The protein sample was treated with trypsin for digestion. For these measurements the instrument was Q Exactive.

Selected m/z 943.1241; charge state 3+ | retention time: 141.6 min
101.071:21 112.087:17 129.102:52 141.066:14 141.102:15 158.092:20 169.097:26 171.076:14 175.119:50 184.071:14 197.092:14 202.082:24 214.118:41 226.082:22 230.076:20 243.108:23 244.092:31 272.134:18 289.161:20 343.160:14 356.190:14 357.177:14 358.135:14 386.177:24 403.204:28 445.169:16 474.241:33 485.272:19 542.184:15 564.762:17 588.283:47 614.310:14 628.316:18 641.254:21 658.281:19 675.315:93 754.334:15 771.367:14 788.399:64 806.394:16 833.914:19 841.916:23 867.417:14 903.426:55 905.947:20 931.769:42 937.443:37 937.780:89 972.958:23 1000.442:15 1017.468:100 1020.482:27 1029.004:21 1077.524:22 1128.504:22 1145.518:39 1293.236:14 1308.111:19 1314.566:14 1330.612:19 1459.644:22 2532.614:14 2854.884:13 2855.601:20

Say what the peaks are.
175.119: y1, 289.161: y2, 403.204: y3, 474.241: y4, 588.283: y5, 675.315: y6, 788.399: y7, 903.426: y8, 1017.468: y9, 1145.518: y10, 1330.612: y12, 1459.644: y13, 1029.004: y18²⁺, 214.118: b2, 658.281: b6, 771.367: b7, 628.316: b11²⁺, 806.394: b14²⁺, 841.916: b15²⁺, 905.947: b16²⁺, 1020.482: b18²⁺, 158.092: y1-NH3, 272.134: y2-NH3, 386.177: y3-NH3, 1000.442: y9-NH3, 1128.504: y10-NH3, 197.092: b2-NH3, 641.254: b6-NH3, 754.334: b7-NH3, 867.417: b8-NH3, 937.443: precursor-NH3³⁺, 184.071: internal-NS-H2O, 202.082: internal-NS, 230.076: internal-DN, 243.108: internal-NQ, 244.092: internal-DQ, 343.160: internal-NDL, 356.190: internal-NQI, 357.177: internal-DQL, 358.135: internal-DNQ, 445.169: internal-SDNQ, 485.272: internal-LKDQ, 101.071: Q immonium, 112.087: R-NH3 immonium, 937.780: precursor-NH3³⁺+i

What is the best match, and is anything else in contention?
1) VNSDNQILKDQLENAQNDLSNANNR - secure

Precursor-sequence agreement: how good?
The mass error is +0.4 ppm, as the calculated m/z is 943.1237.

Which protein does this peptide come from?
Major antigen, putative (Bma-lfi-1.1, A0A4E9FCT2), residues 1595 to 1619; number of other genes with the same peptide: 1.

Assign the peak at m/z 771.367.
What appears at m/z 771.367 is b7, namely the first 7 residues (VNSDNQI), charge 1+.

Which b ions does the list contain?
b2, b6, b7, b11, b14, b15, b16 and b18.